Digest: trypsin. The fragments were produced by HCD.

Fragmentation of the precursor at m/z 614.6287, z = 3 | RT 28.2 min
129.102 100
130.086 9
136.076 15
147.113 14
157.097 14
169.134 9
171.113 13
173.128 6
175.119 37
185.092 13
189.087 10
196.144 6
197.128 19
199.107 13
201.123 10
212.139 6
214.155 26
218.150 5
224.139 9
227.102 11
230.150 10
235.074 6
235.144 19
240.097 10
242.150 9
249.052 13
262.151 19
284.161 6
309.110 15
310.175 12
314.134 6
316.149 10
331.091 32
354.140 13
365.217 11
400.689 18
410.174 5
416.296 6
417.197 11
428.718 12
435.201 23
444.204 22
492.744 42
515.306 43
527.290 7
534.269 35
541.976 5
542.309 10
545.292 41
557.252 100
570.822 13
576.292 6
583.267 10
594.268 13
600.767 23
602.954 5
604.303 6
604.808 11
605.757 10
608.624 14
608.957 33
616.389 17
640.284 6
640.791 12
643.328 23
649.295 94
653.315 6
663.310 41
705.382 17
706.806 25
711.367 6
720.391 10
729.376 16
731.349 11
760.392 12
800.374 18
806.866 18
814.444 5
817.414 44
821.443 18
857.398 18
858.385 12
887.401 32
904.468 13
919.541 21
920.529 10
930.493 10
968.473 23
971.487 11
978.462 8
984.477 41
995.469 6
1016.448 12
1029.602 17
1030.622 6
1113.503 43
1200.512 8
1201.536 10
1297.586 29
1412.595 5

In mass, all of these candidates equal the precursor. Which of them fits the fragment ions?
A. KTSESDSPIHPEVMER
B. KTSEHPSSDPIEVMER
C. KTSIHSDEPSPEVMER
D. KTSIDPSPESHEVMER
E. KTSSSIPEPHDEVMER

D, KTSIDPSPESHEVMER. b and y ions with a match: 7 for A, 7 for B, 11 for C, 21 for D and 7 for E.

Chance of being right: 99%
Fragment assignments: 175.119 y1, 435.201 y3, 534.269 y4, 663.310 y5, 800.374 y6, 400.689 y6^2, 887.401 y7, 444.204 y7^2, 1016.448 y8, 1113.503 y9, 557.252 y9^2, 600.767 y10^2, 1297.586 y11, 649.295 y11^2, 1412.595 y12, 706.806 y12^2, 806.866 y14^2, 857.398 y15^2, 230.150 b2, 545.292 b5, 729.376 b7, 640.284 y11-H2O^2, 212.139 b2-H2O, 711.367 b7-H2O, 608.624 p-H2O^3, 608.957 p-NH3^3, 157.097 int. PS-CO, 173.128 int. SI-CO, 185.092 int. PS, 189.087 int. TS, 199.107 int. PE-CO, 201.123 int. SI, 227.102 int. PE, 314.134 int. SPE, 316.149 int. SID, 354.140 int. ESH, 417.197 int. TSID